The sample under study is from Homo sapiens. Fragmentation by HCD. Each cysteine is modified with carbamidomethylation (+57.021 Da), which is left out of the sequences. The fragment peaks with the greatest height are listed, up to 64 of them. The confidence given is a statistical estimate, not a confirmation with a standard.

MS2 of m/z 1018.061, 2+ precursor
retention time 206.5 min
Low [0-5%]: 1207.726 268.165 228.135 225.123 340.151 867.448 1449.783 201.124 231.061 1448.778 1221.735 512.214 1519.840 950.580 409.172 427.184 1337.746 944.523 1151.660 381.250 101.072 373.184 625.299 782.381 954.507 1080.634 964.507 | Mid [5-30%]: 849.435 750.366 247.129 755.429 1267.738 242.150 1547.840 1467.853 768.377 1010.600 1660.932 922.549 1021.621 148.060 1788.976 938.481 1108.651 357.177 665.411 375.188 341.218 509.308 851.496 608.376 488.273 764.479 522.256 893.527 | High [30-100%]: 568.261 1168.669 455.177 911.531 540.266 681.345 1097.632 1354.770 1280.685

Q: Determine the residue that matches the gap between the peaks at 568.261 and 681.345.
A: The spacing comes out at 113.084. That corresponds to leucine or isoleucine (L/I), residue mass 113.084.

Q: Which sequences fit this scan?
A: [-17.0265]-QIDDILSVASVRPAVLQVE - very high, 99%

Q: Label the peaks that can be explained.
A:
y1: 148.060
y2: 247.129
y3: 375.188
y4: 488.273
y7: 755.429
y8: 911.531
y9: 1010.600
y10: 1097.632
y11: 1168.669
y12: 1267.738
y13: 1354.770
y14: 1467.853
b2: 225.123
b3: 340.151
b4: 455.177
b5: 568.261
b6: 681.345
b7: 768.377
b8: 867.448
b9: 938.481
b12: 1280.685
b14: 1448.778
b15: 1547.840
b16: 1660.932
b17: 1788.976
b18++: 944.523
y3-H2O: 357.177
y8-H2O: 893.527
y13-NH3: 1337.746
b7-H2O: 750.366
b8-H2O: 849.435
a4: 427.184
a5: 540.266
a15: 1519.840
int. LS: 201.124
int. QV: 228.135
int. DD: 231.061
int. LQ: 242.150
int. PAV: 268.165
int. VLQ: 341.218
int. PAVL: 381.250
int. PAVLQ: 509.308
int. PAVLQV: 608.376
imm(Q): 101.072
b14 isotope: 1449.783

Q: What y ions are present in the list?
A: y1, y2, y3, y4, y7, y8, y9, y10, y11, y12, y13 and y14.

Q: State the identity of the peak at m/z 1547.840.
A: The peak at m/z 1547.840 comes from b15, that is, the first 15 residues (QIDDILSVASVRPAV), charge 1+.

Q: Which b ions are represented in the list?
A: b2, b3, b4, b5, b6, b7, b8, b9, b12, b14, b15, b16, b17 and b18.

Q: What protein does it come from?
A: Aldo-keto reductase family 1 member A1 (AKR1A1, P14550), residues 168 to 186.